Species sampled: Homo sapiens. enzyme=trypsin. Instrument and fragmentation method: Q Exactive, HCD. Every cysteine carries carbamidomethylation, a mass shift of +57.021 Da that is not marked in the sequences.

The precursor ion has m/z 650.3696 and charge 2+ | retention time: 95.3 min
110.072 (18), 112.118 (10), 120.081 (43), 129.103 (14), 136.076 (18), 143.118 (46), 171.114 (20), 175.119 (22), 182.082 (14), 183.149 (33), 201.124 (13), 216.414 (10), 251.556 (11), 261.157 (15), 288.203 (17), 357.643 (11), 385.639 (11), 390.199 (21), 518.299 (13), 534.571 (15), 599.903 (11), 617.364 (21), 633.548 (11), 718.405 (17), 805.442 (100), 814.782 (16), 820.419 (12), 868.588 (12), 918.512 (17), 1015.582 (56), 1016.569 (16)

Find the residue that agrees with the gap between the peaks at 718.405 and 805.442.
Delta = 87.037; match: serine (S) (residue mass 87.032).

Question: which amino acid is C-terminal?
Arginine, written R.

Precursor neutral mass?
1298.725 Da [(m/z − 1.00728) × 2].

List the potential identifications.
GLNPISTVTELR
Estimated confidence: confident
Other candidates: -

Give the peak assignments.
175.119,y1
288.203,y2
518.299,y4
617.364,y5
718.405,y6
805.442,y7
1015.582,y9
171.114,b2
143.118,a2
201.124,int. IS

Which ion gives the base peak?
m/z 805.442 is due to y7, that is, the last 7 residues (STVTELR), charge 1+.